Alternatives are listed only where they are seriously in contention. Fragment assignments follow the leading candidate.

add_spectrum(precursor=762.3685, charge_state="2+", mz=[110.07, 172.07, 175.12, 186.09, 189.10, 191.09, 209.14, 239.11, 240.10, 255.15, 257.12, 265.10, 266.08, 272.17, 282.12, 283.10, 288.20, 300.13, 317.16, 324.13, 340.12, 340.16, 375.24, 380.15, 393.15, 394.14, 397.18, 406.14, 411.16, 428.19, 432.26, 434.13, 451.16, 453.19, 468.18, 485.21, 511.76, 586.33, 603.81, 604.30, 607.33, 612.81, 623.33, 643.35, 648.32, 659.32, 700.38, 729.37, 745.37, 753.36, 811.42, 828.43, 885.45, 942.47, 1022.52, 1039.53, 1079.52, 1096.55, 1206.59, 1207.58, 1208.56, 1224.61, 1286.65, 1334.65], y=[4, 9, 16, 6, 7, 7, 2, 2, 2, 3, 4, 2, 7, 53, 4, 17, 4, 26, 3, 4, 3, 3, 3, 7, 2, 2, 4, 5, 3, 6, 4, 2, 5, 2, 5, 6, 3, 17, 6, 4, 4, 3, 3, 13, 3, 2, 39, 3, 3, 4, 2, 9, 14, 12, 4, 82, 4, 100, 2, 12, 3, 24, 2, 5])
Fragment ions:
mz,ion
172.07,b2
175.12,y1
186.09,int(GQ)
257.12,int(QQ)
282.12,b3-H2O
283.10,b3-NH3
288.20,y2
300.13,b3
340.16,int(QGPG)
375.24,y3
397.18,int(PGGQG)
411.16,b4-NH3
428.19,b4
432.26,y4
468.18,b5-NH3
485.21,b5
511.76,y12-NH3^2
586.33,y6
603.81,y14-H2O^2
604.30,y14-NH3^2
612.81,y14^2
643.35,y7
700.38,y8
753.36,precursor-H2O^2
811.42,y9-NH3
828.43,y9
885.45,y10
942.47,y11
1039.53,y12
1079.52,y13-NH3
1096.55,y13
1206.59,y14-H2O
1207.58,y14-NH3
1224.61,y14
1334.65,y15-H2O
Plausible peptides:
1) NGQQGPGGQGGPGGSLR (high)
PTMs: none | Theoretical neutral mass: 1522.7237 Da | Explained intensity: 76% | Bond coverage: 14 of 16 | Protein: Integral membrane protein (SRIMR7_15435, A0ABY3YZU1) | Taxon: Streptomyces rimosus | Stretches of unproven order: N1-G2, P12-G13

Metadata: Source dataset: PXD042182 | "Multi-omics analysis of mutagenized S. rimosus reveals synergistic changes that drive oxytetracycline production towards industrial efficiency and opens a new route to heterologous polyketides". Origin (species): Streptomyces rimosus subsp. rimosus. Sample conditions: material: cells. Peptides were produced with trypsin as the protease. MS used: Q Exactive HF. Multiply charged fragments may be listed at their singly charged m/z, since the data were charge-deconvoluted.